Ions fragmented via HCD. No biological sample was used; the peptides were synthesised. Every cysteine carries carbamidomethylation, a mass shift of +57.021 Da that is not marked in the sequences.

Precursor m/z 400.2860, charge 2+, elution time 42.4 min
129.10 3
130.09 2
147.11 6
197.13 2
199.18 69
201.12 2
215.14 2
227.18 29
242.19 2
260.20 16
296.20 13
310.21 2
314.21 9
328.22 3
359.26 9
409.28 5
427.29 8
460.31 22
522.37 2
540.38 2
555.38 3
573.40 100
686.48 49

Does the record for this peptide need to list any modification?
No, there is none to report.

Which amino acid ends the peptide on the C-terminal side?
Residue: lysine (K).

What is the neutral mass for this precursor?
798.557 Da [(m/z − 1.00728) × 2].

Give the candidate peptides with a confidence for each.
{"ILITVLK": 0.99}

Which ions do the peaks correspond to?
m/z 129.10: y1-H2O
m/z 130.09: y1-NH3
m/z 147.11: y1
m/z 197.13: IT-H2O internal
m/z 199.18: a2
m/z 201.12: TV internal
m/z 215.14: IT internal
m/z 227.18: b2
m/z 242.19: y2-H2O
m/z 260.20: y2
m/z 296.20: ITV-H2O internal
m/z 310.21: LIT-H2O internal
m/z 314.21: ITV internal
m/z 328.22: LIT internal
m/z 359.26: y3
m/z 427.29: LITV internal
m/z 460.31: y4
m/z 522.37: b5-H2O
m/z 540.38: b5
m/z 555.38: y5-H2O
m/z 573.40: y5
m/z 686.48: y6

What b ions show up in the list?
b2 and b5.